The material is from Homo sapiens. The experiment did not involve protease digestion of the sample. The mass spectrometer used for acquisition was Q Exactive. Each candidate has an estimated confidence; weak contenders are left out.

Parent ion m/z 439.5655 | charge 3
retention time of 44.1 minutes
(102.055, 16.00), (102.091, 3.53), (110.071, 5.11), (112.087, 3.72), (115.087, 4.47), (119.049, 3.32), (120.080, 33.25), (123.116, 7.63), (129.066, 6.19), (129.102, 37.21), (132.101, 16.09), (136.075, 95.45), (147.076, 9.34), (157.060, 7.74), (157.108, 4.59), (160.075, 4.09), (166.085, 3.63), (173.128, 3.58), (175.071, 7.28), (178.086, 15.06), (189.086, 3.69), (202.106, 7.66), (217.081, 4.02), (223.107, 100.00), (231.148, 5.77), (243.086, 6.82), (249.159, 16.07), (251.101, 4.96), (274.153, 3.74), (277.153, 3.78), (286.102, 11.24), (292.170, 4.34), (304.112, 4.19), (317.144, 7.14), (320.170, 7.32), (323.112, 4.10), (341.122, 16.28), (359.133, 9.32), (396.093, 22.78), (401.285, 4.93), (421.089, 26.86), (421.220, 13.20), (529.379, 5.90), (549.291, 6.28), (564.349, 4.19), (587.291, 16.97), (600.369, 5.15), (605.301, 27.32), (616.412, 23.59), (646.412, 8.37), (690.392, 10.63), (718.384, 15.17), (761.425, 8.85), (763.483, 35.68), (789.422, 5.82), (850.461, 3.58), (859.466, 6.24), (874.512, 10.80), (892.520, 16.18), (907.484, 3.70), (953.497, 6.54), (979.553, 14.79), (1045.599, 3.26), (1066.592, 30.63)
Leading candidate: SYSSEFSKRLL (prob. 99%)
Calculated monoisotopic mass: 1315.6772 Da
Precursor mass error: -1.9 ppm
Intensity explained: 54%
Cleavages seen: 8 of 10
From protein: Exocyst complex component 7 (EXOC7, Q9UPT5)
Organism: Homo sapiens
Observed mass: 1315.675 Da
Identified fragments: {"imm(E)": 102.055, "imm(R-NH3)": 112.087, "imm(F)": 120.080, "y1": 132.101, "imm(Y)": 136.075, "int SS-CO": 147.076, "int SS-H2O": 157.060, "int SS": 175.071, "int SE-CO": 189.086, "int SE": 217.081, "a2": 223.107, "b2": 251.101, "int SSE-H2O": 286.102, "int SSE": 304.112, "y3": 401.285, "y4": 529.379, "y5": 616.412, "y6": 763.483, "y7-H2O": 874.512, "y7": 892.520, "y8": 979.553, "y9": 1066.592}